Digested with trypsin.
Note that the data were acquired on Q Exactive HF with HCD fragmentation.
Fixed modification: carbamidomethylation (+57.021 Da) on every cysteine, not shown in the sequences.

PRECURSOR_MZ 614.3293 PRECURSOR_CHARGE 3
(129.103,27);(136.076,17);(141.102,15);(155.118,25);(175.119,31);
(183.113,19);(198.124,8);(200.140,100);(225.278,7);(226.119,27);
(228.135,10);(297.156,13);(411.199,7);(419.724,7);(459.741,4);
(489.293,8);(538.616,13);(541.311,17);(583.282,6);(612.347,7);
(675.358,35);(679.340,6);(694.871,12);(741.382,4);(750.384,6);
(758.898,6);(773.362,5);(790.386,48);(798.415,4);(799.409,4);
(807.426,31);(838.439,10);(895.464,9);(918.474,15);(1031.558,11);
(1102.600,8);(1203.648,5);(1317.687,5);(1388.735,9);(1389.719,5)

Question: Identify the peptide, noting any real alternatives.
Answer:
* NIPQANTALKN[Deamidated]GEWKR | almost certain, 99%

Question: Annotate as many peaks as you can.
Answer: y1 = 175.12, internal-PQ-CO = 198.12, a2 = 200.14, internal-PQ = 226.12, b2 = 228.14, internal-PQA = 297.16, internal-PQAN = 411.20, y7++ = 459.74, y3 = 489.29, y14+++ = 538.62, internal-PQANTA = 583.28, y5 = 675.36, y12++ = 694.87, y13-NH3++ = 750.38, y13++ = 758.90, y6-NH3 = 773.36, y6 = 790.39, y14-H2O++ = 798.42, y14++ = 807.43, y7 = 918.47, y8 = 1031.56, y9 = 1102.60, y10 = 1203.65, y11 = 1317.69, y12 = 1388.74